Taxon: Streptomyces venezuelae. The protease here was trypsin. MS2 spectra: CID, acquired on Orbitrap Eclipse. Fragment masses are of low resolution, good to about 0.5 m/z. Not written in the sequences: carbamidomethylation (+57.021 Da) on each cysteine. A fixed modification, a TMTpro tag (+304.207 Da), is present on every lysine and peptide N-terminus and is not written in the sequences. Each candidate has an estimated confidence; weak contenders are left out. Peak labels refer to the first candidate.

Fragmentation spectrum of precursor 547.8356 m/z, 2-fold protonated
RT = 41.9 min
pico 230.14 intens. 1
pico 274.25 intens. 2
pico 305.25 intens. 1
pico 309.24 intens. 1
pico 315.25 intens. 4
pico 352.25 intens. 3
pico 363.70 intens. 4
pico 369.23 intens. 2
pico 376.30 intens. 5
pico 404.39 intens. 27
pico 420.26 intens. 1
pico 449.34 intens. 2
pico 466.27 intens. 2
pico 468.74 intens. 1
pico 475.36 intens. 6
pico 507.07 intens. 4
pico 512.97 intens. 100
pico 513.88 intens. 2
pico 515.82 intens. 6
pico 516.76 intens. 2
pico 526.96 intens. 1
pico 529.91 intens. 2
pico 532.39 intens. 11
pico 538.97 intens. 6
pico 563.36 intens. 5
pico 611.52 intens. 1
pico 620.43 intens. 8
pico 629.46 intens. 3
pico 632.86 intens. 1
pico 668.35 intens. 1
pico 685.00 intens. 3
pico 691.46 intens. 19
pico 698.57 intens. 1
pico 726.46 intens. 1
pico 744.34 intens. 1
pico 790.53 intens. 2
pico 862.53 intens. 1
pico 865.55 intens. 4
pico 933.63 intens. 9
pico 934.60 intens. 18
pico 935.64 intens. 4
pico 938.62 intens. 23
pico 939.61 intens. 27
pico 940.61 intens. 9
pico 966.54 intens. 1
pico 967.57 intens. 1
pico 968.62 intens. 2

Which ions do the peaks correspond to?
352.25 is y3-NH3 | 376.30 is a1 | 404.39 is b1 | 449.34 is y4-NH3 | 475.36 is b2 | 532.39 is b3 | 538.97 is precursor-H2O++ | 563.36 is y5 | 620.43 is y6 | 629.46 is b4 | 691.46 is y7 | 726.46 is b5

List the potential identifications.
VAGPPPPR (near certain, 99%)

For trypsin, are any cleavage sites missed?
It has none.

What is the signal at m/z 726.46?
The m/z 726.46 peak is b5, meaning the first 5 residues (VAGPP), charge 1+.

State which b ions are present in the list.
b1, b2, b3, b4 and b5.

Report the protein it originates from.
Ribonuclease D (DEJ46_09170, A0A5P2ASL1), residues 335 to 342.